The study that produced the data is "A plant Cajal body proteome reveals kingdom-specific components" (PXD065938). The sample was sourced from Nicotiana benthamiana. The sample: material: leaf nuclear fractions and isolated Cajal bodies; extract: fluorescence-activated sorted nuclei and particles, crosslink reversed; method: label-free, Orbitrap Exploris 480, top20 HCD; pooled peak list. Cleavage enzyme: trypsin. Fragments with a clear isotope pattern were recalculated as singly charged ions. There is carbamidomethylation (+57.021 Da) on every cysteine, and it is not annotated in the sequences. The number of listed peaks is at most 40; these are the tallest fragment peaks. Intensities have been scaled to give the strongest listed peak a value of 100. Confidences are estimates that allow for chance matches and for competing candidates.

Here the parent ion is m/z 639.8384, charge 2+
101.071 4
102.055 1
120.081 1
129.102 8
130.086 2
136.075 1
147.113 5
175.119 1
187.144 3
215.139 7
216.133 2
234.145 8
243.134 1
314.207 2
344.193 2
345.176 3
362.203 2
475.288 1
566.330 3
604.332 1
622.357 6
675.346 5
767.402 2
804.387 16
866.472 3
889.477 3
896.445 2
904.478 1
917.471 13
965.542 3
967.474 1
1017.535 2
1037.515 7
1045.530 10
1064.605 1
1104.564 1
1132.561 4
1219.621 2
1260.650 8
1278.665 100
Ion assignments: y1 +K 147.113, y2 +S 234.145, y3 +Q 362.203, y4 +I 475.288, y5 +E 604.332, b5 675.346, b6 +E 804.387, b7 +I 917.471, b8 +Q 1045.530, b9 +S 1132.561, y1-H2O 129.102, y1-NH3 130.086, y2-H2O 216.133, y3-H2O 344.193, y3-NH3 345.176, a7 889.477, a8 1017.535, a9 1104.564, prec 1278.665, Imm-Q 101.071, Imm-E 102.055, Imm-Y 136.075
First choice: [Delta:H(2)C(2)]-RLTYDEIQSK
Confidence: moderate, 65%